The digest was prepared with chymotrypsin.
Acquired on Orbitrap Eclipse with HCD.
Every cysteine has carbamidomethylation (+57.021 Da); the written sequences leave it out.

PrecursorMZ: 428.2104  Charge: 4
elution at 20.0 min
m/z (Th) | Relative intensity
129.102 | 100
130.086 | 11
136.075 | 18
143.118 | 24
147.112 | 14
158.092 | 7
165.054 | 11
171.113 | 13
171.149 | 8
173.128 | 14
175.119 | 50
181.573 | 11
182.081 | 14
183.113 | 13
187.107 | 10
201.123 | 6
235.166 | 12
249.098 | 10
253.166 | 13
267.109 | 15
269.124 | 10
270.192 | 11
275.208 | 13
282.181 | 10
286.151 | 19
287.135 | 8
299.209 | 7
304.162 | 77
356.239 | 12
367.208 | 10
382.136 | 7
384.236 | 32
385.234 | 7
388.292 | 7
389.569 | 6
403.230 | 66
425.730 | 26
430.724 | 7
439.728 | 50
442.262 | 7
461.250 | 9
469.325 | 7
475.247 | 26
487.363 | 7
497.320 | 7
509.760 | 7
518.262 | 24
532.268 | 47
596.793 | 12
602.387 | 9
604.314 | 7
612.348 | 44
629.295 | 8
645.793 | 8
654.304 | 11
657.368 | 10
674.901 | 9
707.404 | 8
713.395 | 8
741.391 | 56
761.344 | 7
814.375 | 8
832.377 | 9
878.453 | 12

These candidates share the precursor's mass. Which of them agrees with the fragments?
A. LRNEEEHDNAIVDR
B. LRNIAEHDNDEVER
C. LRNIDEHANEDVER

Which one? C, LRNIDEHANEDVER. Compare the matched b and y ions: 3 for A, 10 for B and 17 for C.

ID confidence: 0.99
Peaks accounted for: y1-NH3 at 158.092 | y1 at 175.119 | EH-H2O internal at 249.098 | b2-NH3 at 253.166 | EH internal at 267.109 | b2 at 270.192 | y2-H2O at 286.151 | y2-NH3 at 287.135 | y2 at 304.162 | a3 at 356.239 | b3-NH3 at 367.208 | DEH internal at 382.136 | b3 at 384.236 | y3 at 403.230 | b7-H2O++ at 430.724 | b7++ at 439.728 | a4 at 469.325 | b8++ at 475.247 | b4 at 497.320 | y4 at 518.262 | b9++ at 532.268 | b10++ at 596.793 | b5 at 612.348 | y5-H2O at 629.295 | b11-NH3++ at 645.793 | b11++ at 654.304 | a6 at 713.395 | b6 at 741.391 | y6 at 761.344 | y7-H2O at 814.375 | y7 at 832.377 | b7 at 878.453